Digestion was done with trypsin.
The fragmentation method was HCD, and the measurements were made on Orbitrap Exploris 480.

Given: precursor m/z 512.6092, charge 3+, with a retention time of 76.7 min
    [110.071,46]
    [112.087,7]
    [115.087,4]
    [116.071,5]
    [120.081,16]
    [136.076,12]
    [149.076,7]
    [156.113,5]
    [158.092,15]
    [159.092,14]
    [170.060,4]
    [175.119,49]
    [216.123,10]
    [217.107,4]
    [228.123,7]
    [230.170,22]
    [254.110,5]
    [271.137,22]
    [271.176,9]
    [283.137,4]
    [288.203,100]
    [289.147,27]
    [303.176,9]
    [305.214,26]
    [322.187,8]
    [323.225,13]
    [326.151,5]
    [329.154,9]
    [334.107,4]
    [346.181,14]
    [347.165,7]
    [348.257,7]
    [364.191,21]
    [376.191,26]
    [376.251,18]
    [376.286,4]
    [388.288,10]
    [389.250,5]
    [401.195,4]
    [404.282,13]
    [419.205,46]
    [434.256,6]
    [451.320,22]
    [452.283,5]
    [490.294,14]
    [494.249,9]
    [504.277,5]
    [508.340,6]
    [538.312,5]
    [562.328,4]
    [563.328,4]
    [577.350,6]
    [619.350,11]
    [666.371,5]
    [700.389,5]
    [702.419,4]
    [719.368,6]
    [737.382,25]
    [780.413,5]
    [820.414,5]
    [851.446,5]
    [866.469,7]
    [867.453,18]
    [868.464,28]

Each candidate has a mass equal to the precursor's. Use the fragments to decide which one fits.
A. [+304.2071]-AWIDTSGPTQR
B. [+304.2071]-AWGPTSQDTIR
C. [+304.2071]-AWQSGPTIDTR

B, [+304.2071]-AWGPTSQDTIR. Count the b and y ions that match: 4 for A, 9 for B and 4 for C.

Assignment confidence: 99%
Assigned peaks: imm. R-NH3 (112.087) | y1-NH3 (158.092) | imm. W (159.092) | y1 (175.119) | y2-NH3 (271.176) | y2 (288.203) | intact tag (305.214) | a1 (348.257) | b1 (376.251) | y3 (389.250) | y4 (504.277) | b2 (562.328) | b3 (619.350) | y6 (719.368) | y7 (820.414)